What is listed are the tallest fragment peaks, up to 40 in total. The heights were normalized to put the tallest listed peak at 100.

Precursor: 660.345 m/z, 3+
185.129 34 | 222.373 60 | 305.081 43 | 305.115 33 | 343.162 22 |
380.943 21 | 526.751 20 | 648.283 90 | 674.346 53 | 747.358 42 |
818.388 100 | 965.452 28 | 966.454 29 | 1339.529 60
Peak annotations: y6+ 648.283 | y7+ +V 747.358 | y8+ +A 818.388 | y9+ +F 965.452 | b2+ +LA 185.129 | b7+ 674.346 | int AAEA 343.162 | y9+ isotope 966.454
Putative peptide: LAAEAAFVQLFAVADEEGK, probability 0.90
Modified residues: none | Chemical formula: C90H139N21O29 | Calculated mass: 1978.0048 Da | Cleavages seen: 6 of 18 | Source protein: eIF-2-alpha kinase activator GCN1 (SMACR_07644, A0A8S8ZWV6) | Protein positions: 2604-2622 | Organism: Sordaria macrospora | Observed mass: 1978.013 Da

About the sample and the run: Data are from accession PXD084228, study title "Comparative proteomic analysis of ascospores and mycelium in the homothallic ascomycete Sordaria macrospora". Origin (species): Sordaria macrospora. Sample conditions: genotype: wild type; medium: SWG medium. The protease here was trypsin. Precursors were fragmented using HCD; instrument: Q Exactive HF.